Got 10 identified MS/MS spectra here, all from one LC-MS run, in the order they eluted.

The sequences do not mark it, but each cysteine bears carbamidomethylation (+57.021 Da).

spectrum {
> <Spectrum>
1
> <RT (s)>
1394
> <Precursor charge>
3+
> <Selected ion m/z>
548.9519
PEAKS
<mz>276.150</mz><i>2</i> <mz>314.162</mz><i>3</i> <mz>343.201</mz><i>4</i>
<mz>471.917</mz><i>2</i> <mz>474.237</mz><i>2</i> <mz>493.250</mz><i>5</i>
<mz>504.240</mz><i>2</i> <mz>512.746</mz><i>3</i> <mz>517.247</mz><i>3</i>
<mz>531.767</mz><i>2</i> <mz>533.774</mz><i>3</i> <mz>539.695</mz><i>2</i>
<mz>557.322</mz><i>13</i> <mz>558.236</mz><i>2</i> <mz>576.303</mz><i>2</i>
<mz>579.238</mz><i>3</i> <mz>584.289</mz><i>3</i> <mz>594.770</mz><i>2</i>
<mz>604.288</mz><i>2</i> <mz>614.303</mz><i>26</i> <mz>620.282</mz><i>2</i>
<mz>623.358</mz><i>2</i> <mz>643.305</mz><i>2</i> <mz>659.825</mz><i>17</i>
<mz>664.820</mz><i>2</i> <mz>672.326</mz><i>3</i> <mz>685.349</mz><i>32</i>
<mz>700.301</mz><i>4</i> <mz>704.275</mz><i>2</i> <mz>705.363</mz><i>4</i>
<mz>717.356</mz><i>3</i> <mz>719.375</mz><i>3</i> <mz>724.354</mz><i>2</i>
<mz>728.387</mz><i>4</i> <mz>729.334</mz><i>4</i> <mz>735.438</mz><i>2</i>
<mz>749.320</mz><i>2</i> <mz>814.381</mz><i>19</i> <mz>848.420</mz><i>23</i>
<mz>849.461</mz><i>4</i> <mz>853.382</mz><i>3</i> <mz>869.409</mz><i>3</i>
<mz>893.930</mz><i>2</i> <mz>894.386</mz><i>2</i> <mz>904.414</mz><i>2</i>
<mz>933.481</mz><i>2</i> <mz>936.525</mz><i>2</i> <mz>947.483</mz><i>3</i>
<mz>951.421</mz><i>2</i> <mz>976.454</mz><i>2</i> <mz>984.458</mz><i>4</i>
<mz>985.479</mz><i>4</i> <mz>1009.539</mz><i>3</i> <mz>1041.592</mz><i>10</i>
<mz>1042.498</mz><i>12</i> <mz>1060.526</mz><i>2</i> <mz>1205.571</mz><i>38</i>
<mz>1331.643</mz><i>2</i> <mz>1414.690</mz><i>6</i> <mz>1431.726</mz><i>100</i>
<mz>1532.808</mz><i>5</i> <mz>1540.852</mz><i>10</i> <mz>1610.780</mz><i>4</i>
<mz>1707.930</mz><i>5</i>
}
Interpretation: NVLIYGHYDVQPAR
Conf.: 90%
Theoretical neutral mass: 1643.8420 Da
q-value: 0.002
Taxon: Periconia digitata
Neutral mass: 1643.834 Da
Ions assigned: 512.75 (y9-H2O++), 594.77 (y10-NH3++), 643.31 (b11-NH3++), 659.83 (y11++), 848.42 (y7+), 985.48 (y8+), 1042.50 (y9+), 1205.57 (y10+), 1414.69 (y12-NH3+), 1431.73 (y12+)

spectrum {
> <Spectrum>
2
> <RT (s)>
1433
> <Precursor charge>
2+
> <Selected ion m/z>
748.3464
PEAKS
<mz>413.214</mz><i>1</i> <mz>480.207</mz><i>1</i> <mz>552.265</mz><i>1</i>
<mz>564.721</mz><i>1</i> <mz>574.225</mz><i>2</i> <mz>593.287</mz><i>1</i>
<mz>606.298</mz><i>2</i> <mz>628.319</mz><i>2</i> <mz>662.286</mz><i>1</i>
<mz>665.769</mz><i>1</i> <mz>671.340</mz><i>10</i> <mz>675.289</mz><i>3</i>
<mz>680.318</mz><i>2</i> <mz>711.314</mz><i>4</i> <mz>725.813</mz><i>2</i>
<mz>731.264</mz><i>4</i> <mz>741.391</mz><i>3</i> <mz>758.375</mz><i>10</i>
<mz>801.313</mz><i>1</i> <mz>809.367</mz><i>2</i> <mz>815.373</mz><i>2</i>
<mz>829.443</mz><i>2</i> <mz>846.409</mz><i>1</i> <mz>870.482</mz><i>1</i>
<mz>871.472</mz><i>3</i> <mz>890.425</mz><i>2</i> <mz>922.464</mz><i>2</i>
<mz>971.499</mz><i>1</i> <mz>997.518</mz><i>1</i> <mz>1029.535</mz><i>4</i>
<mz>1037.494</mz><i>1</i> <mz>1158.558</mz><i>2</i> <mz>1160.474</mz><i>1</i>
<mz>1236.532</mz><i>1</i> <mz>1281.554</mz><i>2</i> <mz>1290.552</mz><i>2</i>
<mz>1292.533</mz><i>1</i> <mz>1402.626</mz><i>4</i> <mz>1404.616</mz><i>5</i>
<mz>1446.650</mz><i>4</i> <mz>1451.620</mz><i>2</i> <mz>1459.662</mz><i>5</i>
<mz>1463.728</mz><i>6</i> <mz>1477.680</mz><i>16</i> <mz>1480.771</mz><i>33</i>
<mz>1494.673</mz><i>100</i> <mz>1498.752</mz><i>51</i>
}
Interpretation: TIDDELEVTEGM[+15.9949]K
Conf.: 90%
Theoretical neutral mass: 1494.6760 Da
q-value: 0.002
Taxon: Periconia digitata
Neutral mass: 1494.678 Da
Ions assigned: 480.21 (y4+), 574.23 (b5+), 680.32 (y6+), 809.37 (y7+), 922.46 (y8+), 1281.55 (y11+)

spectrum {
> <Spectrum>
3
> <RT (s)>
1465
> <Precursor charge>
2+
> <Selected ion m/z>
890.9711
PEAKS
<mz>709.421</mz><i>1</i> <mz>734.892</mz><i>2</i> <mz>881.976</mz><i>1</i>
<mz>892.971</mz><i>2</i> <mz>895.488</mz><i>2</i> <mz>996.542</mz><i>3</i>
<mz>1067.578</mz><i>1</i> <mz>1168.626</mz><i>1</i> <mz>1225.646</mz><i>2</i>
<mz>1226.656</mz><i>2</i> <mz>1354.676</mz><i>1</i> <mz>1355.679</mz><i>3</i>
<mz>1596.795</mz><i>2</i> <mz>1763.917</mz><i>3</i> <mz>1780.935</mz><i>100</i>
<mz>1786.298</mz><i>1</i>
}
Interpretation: AIELEGTATGEHGVGLVK
Conf.: 90%
Theoretical neutral mass: 1779.9367 Da
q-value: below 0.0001
Taxon: Periconia digitata
Neutral mass: 1779.928 Da
Ions assigned: 895.49 (y9+), 996.54 (y10+), 1067.58 (y11+), 1168.63 (y12+), 1225.65 (y13+), 1226.66 (y13+ isotope), 1354.68 (y14+), 1780.94 (precursor+)

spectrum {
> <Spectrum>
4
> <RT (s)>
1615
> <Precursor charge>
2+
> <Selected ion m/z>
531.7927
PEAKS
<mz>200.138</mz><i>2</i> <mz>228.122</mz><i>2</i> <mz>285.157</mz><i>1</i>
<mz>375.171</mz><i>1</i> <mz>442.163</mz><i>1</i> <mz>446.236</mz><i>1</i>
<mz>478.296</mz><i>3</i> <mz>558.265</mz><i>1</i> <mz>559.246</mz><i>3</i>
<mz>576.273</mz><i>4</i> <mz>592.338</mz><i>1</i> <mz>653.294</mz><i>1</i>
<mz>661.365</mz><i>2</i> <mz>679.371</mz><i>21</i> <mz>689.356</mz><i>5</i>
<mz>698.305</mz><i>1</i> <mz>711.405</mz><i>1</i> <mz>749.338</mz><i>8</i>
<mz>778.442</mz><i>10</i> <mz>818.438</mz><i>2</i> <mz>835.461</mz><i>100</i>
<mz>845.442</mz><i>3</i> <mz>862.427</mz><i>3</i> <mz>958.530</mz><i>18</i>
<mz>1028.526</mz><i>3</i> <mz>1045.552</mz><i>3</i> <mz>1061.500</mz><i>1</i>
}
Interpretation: NIGVSNFAIK
Conf.: 99%
Theoretical neutral mass: 1061.5869 Da
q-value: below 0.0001
Taxon: Periconia digitata
Neutral mass: 1061.571 Da
Ions assigned: 200.14 (a2+), 285.16 (b3+), 446.24 (int(NFAI)), 478.30 (y4+), 592.34 (y5+), 661.37 (y6-H2O+), 679.37 (y6+), 778.44 (y7+), 818.44 (y8-NH3+), 835.46 (y8+)

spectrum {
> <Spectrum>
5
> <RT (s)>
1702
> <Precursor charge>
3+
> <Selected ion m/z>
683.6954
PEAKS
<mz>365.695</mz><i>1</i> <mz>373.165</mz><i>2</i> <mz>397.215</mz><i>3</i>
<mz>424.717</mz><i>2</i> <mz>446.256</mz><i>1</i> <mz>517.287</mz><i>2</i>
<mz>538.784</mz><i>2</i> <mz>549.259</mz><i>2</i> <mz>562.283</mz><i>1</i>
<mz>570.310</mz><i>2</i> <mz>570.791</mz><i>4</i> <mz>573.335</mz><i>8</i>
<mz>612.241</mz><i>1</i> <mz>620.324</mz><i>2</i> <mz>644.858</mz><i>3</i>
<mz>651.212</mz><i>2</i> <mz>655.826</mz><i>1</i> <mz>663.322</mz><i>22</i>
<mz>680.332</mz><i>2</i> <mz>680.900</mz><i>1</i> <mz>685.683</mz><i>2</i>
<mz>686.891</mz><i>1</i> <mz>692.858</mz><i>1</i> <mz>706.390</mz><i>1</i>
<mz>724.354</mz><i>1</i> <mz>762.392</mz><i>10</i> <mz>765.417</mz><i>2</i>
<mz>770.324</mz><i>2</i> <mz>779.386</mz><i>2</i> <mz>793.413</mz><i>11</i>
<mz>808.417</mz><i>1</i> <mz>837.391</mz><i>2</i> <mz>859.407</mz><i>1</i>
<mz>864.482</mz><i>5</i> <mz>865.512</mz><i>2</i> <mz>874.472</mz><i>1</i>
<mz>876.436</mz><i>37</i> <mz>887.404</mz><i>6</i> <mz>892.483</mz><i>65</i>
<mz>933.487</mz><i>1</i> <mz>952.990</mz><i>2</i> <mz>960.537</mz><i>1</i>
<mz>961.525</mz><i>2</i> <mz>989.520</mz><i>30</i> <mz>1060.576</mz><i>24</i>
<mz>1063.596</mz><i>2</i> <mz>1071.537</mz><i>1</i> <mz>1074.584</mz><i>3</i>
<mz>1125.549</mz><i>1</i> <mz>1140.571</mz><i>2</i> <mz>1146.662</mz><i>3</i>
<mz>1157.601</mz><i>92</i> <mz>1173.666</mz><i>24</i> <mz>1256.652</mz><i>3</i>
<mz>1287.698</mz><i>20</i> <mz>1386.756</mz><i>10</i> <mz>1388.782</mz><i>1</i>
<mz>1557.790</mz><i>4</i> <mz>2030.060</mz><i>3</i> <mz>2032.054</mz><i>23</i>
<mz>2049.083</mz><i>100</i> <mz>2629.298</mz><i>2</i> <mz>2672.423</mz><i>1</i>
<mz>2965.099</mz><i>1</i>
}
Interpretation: DKEHGLLVPAINVNDSVTK
Conf.: 99%
Theoretical neutral mass: 2048.0902 Da
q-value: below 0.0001
Taxon: Periconia digitata
Neutral mass: 2048.064 Da
Ions assigned: 373.17 (b3+), 397.22 (b7++), 570.31 (y11-H2O++), 570.79 (y11-NH3++), 620.32 (y12-NH3++), 663.32 (y6+), 680.33 (b6+), 762.39 (y7+), 765.42 (a7+), 793.41 (b7+), 808.42 (b15++), 859.41 (y8-NH3+), 864.48 (a8+), 874.47 (b8-H2O+), 876.44 (y8+), 892.48 (b8+), 989.52 (y9+), 1060.58 (b10+), 1140.57 (y11-NH3+), 1157.60 (y11+), 1173.67 (b11+), 1256.65 (y12+), 1287.70 (b12+), 1386.76 (b13+), 2049.08 (precursor+)

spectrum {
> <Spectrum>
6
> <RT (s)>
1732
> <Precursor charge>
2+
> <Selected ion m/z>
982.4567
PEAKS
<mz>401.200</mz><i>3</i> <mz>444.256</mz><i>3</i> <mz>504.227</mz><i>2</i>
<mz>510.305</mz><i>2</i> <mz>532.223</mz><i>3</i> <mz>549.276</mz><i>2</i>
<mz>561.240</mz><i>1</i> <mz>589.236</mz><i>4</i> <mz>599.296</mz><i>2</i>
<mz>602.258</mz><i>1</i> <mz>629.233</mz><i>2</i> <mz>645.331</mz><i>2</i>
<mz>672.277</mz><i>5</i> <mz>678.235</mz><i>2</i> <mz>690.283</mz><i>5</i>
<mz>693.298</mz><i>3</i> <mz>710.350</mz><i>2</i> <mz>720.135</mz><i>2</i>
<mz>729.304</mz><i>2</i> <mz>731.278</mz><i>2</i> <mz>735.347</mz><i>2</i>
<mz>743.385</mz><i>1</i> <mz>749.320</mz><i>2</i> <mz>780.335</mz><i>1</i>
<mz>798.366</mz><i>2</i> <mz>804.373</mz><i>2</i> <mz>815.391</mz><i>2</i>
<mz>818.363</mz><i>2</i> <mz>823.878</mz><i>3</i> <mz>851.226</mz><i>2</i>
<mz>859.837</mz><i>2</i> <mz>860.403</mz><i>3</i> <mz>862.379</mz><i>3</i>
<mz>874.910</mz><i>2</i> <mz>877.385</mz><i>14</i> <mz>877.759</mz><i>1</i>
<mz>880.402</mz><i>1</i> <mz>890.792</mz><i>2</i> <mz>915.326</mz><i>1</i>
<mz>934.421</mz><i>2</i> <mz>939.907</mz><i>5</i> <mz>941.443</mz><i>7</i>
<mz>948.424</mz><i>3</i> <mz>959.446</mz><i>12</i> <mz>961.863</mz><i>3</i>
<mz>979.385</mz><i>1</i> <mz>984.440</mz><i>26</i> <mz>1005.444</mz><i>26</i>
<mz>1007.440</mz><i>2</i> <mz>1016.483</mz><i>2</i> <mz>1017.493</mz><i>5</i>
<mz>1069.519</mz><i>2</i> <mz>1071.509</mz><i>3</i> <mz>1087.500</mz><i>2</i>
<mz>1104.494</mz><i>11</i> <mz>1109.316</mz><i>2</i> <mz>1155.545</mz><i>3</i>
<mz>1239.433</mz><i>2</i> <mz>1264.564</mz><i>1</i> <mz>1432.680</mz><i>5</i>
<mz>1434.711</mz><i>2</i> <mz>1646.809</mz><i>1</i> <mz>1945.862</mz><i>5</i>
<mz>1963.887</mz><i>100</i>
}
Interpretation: TDTDVGTGLVGAPACGDVMK
Conf.: 99%
Theoretical neutral mass: 1962.9027 Da
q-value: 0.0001
Taxon: Periconia digitata
Neutral mass: 1962.899 Da
Ions assigned: 504.23 (a5+), 532.22 (b5+), 549.28 (y5+), 589.24 (b6+), 672.28 (b7-H2O+), 690.28 (b7+), 729.30 (b8-H2O+), 780.34 (y7+), 815.39 (y17-NH3++), 860.40 (b9+), 877.39 (y8+), 941.44 (b10-H2O+), 948.42 (y9+), 1005.44 (y10+), 1016.48 (b11+), 1069.52 (b12-H2O+), 1087.50 (y11-NH3+), 1432.68 (y15+), 1646.81 (y17+)

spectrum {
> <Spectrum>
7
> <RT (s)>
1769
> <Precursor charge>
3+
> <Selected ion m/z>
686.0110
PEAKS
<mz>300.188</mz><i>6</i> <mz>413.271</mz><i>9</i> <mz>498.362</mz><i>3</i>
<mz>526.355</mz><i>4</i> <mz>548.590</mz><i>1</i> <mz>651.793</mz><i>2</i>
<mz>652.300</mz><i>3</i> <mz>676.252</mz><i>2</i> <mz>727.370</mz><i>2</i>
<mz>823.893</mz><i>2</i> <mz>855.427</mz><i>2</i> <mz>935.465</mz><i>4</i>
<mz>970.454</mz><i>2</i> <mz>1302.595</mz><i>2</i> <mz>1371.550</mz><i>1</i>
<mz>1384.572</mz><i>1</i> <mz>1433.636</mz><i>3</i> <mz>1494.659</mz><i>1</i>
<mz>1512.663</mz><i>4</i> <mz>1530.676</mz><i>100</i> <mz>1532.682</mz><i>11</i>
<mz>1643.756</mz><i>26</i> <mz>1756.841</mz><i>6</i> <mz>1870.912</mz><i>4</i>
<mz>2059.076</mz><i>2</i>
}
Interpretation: SVLLLPMGSSTDGAHSINEK
Conf.: 90%
Theoretical neutral mass: 2055.0307 Da
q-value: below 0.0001
Taxon: Periconia digitata
Neutral mass: 2055.011 Da
Ions assigned: 300.19 (b3+), 413.27 (b4+), 498.36 (a5+), 526.36 (b5+), 651.79 (y13++), 727.37 (y6+), 855.43 (y8+), 935.47 (y18++), 970.45 (y9+), 1302.60 (y13+), 1433.64 (y14+), 1512.66 (y15-H2O+), 1530.68 (y15+), 1643.76 (y16+), 1756.84 (y17+)

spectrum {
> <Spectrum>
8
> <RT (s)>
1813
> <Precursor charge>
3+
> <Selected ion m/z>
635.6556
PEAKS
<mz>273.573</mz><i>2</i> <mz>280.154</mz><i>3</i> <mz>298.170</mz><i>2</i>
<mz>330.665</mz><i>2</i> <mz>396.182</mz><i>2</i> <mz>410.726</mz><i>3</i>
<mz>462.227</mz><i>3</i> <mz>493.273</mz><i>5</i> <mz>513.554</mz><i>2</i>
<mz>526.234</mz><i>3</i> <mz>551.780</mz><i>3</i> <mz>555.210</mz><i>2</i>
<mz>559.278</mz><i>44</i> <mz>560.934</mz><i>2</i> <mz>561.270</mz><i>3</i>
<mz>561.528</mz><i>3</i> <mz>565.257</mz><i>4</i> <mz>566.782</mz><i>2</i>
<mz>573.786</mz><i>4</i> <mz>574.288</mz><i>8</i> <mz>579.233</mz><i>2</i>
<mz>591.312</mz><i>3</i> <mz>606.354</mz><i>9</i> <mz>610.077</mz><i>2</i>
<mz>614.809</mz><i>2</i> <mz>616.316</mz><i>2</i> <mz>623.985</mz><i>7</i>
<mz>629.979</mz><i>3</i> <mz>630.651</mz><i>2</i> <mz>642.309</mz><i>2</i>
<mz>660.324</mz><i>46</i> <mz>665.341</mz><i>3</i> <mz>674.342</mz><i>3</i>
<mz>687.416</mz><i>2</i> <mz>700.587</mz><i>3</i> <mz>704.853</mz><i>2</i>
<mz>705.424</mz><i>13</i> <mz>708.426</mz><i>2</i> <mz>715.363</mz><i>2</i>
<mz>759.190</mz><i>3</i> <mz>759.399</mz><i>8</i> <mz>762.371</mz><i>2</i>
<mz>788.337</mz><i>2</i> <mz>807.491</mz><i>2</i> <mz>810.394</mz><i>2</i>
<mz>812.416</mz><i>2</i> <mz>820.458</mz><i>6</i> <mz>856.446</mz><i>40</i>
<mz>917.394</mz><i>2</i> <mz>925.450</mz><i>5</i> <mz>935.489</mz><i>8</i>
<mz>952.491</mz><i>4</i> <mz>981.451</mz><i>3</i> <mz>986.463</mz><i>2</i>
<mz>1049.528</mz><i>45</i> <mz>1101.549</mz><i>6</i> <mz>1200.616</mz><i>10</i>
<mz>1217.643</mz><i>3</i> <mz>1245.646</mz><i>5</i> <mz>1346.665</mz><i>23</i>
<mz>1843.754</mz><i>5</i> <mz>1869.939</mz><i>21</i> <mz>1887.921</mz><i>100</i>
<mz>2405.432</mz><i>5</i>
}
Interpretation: HLLELVDDNPVTPGETR
Conf.: 99%
Theoretical neutral mass: 1903.9640 Da
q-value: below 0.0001
Taxon: Periconia digitata
Neutral mass: 1903.945 Da
Ions assigned: 330.67 (y6++), 410.73 (b7++), 462.23 (y4+), 493.27 (b4+), 559.28 (y5+), 573.79 (b10++), 606.35 (b5+), 614.81 (b11-NH3++), 629.98 (precursor-NH3+++), 642.31 (y6-H2O+), 660.32 (y6+), 665.34 (b12-NH3++), 687.42 (b6-H2O+), 705.42 (b6+), 759.40 (y7+), 762.37 (y14-H2O++), 820.46 (b7+), 856.45 (y8+), 935.49 (b8+), 952.49 (y9-H2O+), 1049.53 (b9+), 1217.64 (a11+), 1245.65 (b11+), 1346.67 (b12+)

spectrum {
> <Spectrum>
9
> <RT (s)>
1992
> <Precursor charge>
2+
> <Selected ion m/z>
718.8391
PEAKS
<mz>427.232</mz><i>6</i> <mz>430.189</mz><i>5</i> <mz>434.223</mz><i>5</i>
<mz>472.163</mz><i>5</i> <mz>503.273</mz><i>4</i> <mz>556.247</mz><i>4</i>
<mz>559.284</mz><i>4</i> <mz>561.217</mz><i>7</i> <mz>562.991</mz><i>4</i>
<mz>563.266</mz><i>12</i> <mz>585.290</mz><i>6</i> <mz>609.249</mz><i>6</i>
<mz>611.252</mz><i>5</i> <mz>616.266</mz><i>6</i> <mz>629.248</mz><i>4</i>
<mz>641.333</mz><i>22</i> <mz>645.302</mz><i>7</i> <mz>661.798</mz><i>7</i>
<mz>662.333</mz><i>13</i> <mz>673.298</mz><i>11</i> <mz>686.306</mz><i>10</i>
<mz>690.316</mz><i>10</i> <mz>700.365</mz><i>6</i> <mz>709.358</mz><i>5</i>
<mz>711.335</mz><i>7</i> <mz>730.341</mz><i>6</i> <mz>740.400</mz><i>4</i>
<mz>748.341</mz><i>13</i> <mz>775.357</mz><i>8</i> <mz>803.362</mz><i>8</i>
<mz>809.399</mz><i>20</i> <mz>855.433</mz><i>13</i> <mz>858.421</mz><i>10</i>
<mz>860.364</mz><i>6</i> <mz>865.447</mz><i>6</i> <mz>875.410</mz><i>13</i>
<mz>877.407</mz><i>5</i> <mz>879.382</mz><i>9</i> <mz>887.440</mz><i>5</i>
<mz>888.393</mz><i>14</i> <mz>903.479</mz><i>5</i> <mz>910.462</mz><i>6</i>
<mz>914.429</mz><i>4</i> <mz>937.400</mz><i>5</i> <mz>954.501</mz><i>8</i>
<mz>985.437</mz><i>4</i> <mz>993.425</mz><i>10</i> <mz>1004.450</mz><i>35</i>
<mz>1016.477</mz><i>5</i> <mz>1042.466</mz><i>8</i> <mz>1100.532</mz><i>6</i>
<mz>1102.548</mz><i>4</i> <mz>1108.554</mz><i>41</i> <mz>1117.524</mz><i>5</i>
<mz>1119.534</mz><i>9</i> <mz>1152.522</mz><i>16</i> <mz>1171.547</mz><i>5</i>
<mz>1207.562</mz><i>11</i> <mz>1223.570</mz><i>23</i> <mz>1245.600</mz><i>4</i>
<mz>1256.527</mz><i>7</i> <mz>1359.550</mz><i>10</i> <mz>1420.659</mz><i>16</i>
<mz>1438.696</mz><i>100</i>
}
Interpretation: ANVDEVFVDLCR
Conf.: 90%
Theoretical neutral mass: 1435.6766 Da
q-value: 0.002
Taxon: Periconia digitata
Neutral mass: 1435.664 Da
Ions assigned: 563.27 (y4+), 645.30 (y5-NH3+), 662.33 (y5+), 775.36 (b7+), 809.40 (y6+), 1102.55 (b10+), 1152.52 (y9+)
Probable co-eluting peptide: MVTLGGMGQELQSS [z=2] - 434.22 (y4+), 875.41 (b9+), 1207.56 (y12+), 1245.60 (b12+)

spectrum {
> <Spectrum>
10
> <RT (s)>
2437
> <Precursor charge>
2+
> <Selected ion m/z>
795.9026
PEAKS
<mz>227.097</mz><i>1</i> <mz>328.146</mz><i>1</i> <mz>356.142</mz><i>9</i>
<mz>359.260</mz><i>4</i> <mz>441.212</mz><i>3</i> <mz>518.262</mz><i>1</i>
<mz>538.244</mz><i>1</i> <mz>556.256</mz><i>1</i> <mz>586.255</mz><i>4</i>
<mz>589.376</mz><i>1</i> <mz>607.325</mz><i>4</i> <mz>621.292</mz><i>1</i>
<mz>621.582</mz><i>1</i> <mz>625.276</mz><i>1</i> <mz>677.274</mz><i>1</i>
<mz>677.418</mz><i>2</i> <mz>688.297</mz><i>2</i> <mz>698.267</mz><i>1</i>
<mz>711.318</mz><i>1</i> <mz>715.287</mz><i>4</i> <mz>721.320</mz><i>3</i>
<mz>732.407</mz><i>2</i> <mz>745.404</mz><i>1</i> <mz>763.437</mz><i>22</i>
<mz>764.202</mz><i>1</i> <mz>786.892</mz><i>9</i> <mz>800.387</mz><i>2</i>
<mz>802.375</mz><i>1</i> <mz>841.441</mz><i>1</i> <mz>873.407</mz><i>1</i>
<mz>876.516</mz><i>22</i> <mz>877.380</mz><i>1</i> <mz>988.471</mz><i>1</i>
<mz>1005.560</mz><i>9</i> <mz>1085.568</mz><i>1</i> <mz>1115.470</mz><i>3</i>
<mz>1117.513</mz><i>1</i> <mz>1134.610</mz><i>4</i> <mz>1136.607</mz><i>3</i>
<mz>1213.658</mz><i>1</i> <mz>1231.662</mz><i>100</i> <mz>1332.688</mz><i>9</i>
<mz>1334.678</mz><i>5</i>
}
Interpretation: [-17.0265]-QFTPEEISSMVLVK
Conf.: 99%
Theoretical neutral mass: 1589.8011 Da
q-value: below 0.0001
Taxon: Periconia digitata
Neutral mass: 1589.791 Da
Ions assigned: 356.14 (int(PEE)), 359.26 (y3+), 556.26 (int(PEEIS)), 586.26 (b5+), 589.38 (y5+), 607.33 (y11-H2O++), 698.27 (b6-NH3+), 715.29 (b6+), 763.44 (y7+), 786.89 (precursor-H2O++), 876.52 (y8+), 1005.56 (y9+), 1115.47 (b10-H2O+), 1134.61 (y10+), 1213.66 (y11-H2O+), 1231.66 (y11+), 1332.69 (y12+)

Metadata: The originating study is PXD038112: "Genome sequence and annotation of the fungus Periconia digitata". The specimen is from Periconia digitata. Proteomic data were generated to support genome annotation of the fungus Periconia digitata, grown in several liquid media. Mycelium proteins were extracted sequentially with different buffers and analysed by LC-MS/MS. Experimental condition: strain: Y3 (CNCM I-4278); material: mycelium. Proteolysis was carried out with trypsin. MS used: timsTOF Pro.